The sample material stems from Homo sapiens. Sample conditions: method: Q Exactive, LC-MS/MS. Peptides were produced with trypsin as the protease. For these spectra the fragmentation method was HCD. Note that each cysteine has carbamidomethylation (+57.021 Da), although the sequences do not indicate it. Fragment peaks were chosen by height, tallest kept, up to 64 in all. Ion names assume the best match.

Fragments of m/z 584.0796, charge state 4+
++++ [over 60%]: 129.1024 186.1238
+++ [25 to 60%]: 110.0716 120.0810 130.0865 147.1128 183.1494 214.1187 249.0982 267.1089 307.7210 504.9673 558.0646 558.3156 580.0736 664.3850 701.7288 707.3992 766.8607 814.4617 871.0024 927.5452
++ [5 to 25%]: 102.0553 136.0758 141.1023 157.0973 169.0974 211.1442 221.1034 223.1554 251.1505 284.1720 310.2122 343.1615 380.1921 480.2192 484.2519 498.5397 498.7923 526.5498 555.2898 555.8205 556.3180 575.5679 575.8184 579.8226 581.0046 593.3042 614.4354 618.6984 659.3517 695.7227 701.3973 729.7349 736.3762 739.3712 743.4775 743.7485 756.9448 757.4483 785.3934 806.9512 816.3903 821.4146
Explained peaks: 147.1128: y1 +K, 614.4354: y5, 307.7210: y5^2, 743.4775: y6 +E, 756.9448: y13^2, 504.9673: y13^3, 814.4617: y14^2 +D, 871.0024: y15^2 +I, 581.0046: y15^3, 927.5452: y16^2 +I, 618.6984: y16^3, 664.3850: y17^3 +H, 498.5397: y17^4, 707.3992: y18^3 +E, 214.1187: b2 +NV, 343.1615: b3 +E, 480.2192: b4 +H, 593.3042: b5 +I, 821.4146: b7 +ID, 739.3712: b13^2, 729.7349: b19^3, 129.1024: y1-18, 130.0865: y1-17, 186.1238: a2, 579.8226: precursor-17^4, 223.1554: int. HI-28, 249.0982: int. EH-18, 251.1505: int. HI, 267.1089: int. EH, 380.1921: int. EHI, 102.0553: E immonium, 110.0716: H immonium, 498.7923: y17^4 13C, 580.0736: precursor-17^4 13C, 757.4483: y13^2 13C
Leading candidate: NVEHIIDSLRNEGIEVRLVK
How sure: 99%
Mods: none
Chemical formula: C101H173N31O32
Theoretical neutral mass: 2332.2863 Da
Share of listed intensity explained: 65%
Cleavages seen: 10 of 19
Protein: NAD kinase 2, mitochondrial (NADK2, Q4G0N4)
Position in protein: 121-140
Neutral mass: 2332.289 Da
Order not fixed by the main ion series: N1-V2, S8-G13, V16-V19